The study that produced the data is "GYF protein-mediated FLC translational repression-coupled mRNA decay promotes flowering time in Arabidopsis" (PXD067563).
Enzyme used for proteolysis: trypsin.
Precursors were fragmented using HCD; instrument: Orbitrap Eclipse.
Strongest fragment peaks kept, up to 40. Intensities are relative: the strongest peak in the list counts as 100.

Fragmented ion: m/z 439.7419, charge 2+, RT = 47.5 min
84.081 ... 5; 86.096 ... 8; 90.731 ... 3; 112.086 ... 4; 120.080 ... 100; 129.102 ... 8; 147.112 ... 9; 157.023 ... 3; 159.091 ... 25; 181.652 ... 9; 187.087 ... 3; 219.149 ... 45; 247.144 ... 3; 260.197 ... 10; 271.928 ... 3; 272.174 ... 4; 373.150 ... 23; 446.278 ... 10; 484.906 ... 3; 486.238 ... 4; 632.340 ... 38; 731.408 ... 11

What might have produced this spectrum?
FVGEWLK
ID confidence: 0.99

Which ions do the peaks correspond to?
immonium K-NH3 at 84.081, immonium L/I at 86.096, immonium F at 120.080, y1-H2O+ at 129.102, y1+ at 147.112, immonium W at 159.091, a2+ at 219.149, b2+ at 247.144, y2+ at 260.197, int(GEW) at 373.150, y3+ at 446.278, y5+ at 632.340, y6+ at 731.408